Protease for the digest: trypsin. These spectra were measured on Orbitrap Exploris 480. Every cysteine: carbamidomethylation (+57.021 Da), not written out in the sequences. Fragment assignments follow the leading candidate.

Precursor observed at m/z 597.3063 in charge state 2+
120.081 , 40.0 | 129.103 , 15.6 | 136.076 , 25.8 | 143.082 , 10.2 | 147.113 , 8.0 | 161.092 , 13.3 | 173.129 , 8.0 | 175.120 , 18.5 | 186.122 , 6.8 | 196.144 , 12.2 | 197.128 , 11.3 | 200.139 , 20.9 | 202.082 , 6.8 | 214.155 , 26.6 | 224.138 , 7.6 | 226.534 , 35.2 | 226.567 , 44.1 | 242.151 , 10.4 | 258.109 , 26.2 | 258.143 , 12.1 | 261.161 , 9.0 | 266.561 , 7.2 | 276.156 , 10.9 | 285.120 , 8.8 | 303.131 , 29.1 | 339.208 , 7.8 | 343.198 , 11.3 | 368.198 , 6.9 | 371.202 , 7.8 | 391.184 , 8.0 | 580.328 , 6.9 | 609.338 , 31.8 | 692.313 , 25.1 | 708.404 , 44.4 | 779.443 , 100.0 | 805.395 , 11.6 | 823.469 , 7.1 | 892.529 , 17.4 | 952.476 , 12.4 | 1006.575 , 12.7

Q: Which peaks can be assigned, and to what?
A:
  120.081 Imm-F
  129.103 y1-H2O
  147.113 y1
  214.155 a2
  224.138 b2-H2O
  242.151 b2
  258.143 y2-H2O
  276.156 y2
  391.184 y3
  692.313 y6
  805.395 y7

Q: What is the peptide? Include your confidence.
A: QLFISDVDEK [0.99]
Looks chimeric with: TSNIAVSAYLR (2+, m/z 597.83): y1 175.120, b3 303.131, y5 609.338, y6 708.404, y7 779.443, y8 892.529, y9 1006.575